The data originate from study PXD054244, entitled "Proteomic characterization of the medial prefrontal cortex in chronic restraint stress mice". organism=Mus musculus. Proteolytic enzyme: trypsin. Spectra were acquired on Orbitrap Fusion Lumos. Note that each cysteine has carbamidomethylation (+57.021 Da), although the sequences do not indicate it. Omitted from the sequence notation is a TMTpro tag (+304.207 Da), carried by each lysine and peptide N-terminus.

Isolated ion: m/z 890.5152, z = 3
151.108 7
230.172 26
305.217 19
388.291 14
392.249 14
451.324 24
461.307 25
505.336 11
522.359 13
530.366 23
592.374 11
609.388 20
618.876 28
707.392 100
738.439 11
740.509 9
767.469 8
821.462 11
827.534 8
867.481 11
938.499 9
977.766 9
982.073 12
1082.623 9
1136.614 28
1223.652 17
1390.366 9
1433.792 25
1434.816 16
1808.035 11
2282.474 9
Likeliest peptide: SLSDPKPLSPTAEESAK
Match confidence: 99%
Mods: only the fixed ones | Elemental formula: C99[13C]21H200N22[15N]6O38 | Theoretical neutral mass: 2668.5105 Da | Precursor error: +5.0 ppm | Share of listed intensity explained: 72% | Backbone bonds with an ion: 13 of 16 | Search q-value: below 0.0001 | Source protein: Protein bassoon (Bsn, O88737) | Protein's organism: Mus musculus | Observed mass: 2668.524 Da
What each peak is:
- 305.217: intact tag
- 392.249: b1
- 451.324: y1
- 505.336: b2
- 522.359: y2
- 530.366: int. PK
- 592.374: b3
- 609.388: y3
- 618.876: b6++
- 707.392: b4
- 738.439: y4
- 767.469: b9++
- 827.534: int. PKPLS
- 867.481: y5
- 938.499: y6
- 982.073: y13++
- 1136.614: y8
- 1223.652: y9
- 1433.792: y11